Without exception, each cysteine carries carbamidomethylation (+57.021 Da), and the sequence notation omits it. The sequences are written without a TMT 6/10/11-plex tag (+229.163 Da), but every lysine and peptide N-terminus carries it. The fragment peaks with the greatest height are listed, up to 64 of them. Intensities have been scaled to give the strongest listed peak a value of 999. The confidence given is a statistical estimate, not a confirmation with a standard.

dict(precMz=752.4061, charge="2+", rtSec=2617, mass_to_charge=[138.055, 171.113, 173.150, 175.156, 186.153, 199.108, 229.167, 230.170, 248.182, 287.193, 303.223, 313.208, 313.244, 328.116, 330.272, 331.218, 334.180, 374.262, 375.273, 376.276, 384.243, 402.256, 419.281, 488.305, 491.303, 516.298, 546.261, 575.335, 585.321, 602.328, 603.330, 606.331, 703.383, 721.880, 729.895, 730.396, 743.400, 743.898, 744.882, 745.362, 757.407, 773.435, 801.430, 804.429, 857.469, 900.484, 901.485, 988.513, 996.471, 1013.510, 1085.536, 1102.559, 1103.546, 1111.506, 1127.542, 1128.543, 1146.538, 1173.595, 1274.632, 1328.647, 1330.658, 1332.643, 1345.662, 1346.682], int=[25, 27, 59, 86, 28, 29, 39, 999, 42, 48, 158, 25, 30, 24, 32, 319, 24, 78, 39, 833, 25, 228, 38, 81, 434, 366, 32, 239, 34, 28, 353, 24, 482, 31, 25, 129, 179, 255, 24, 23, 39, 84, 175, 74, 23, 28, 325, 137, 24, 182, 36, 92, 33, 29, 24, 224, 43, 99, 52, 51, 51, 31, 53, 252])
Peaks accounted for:
376.276 y1
491.303 y2
606.331 y3
703.383 y4
804.429 y5
901.485 y6
988.513 y7
1102.559 y8
1173.595 y9
331.218 b1
402.256 b2
516.298 b3
603.330 b4
801.430 b6
1013.510 b8
1128.543 b9
1085.536 y8-NH3
384.243 b2-H2O
585.321 b4-H2O
1111.506 b9-NH3
303.223 a1
374.262 a2
488.305 a3
575.335 a4
773.435 a6
743.400 prec-H2O 2+
743.898 prec-NH3 2+
171.113 internal PT-CO
199.108 internal PT
328.116 internal PDD
230.170 whole tag
Peptide matches:
1. TANSPTPDDK, 0.99
Modified residues: only the fixed ones; Formula: C58[13C]8H108N14[15N]2O23; Theoretical neutral mass: 1502.7982 Da; Error: -0.4 ppm; Matched intensity: 81%; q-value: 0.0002; Precursor neutral mass: 1502.798 Da; Order not fixed by the main ion series: none

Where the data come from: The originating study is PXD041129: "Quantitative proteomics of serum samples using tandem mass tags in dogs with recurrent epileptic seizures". The sample under study is from Canis lupus. Conditions of this sample: material: serum. enzyme=trypsin. Instrument = Q Exactive.